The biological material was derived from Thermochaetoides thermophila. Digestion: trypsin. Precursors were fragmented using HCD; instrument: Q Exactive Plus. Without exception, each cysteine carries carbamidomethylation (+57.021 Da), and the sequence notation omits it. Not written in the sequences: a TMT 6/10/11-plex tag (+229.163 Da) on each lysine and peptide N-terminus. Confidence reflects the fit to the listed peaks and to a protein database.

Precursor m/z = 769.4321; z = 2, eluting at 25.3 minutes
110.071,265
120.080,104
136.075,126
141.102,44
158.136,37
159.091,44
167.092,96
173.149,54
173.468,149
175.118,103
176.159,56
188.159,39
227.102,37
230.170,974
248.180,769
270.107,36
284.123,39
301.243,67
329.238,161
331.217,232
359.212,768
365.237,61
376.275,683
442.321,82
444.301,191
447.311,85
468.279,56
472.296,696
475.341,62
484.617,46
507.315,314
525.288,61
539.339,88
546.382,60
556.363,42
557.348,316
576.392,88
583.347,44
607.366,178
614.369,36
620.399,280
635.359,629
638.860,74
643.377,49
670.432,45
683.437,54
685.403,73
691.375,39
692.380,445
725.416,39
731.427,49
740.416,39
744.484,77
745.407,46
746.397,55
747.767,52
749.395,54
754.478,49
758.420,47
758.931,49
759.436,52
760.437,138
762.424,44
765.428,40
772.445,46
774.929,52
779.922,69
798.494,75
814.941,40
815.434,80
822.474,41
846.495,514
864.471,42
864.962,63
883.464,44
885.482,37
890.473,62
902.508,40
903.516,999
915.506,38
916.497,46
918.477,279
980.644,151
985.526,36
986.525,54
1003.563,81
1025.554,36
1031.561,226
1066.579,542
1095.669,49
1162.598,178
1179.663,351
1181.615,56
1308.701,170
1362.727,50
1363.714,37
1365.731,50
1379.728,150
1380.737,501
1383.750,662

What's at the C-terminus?
Lysine, written K.

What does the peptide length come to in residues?
Its length is 9 residues.

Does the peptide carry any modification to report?
No modification to report.

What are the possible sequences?
ELYGPELMK
Confidence: 90%

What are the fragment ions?
y1 376.28, y2 507.32, y3 620.40, y5 846.50, y6 903.52, y7 1066.58, y8 1179.66, b1 359.21, b2 472.30, b3 635.36, b4 692.38, b6 918.48, b7 1031.56, b8 1162.60, y4-H2O 731.43, a1 331.22, a2 444.30, a3 607.37, a7 1003.56, p-H2O^2 760.44, internal-PE 227.10, internal-GPE 284.12, immonium Y 136.08, tag ion 230.17

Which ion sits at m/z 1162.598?
m/z 1162.598 is identified as b8, representing the first 8 residues (ELYGPELM), charge 1+.

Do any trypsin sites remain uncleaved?
None present.

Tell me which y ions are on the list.
y1, y2, y3, y5, y6, y7 and y8.

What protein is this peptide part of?
Replication factor C subunit 2 (CTHT_0009490, G0S0C1, Chaetomium thermophilum), residues 90 to 98.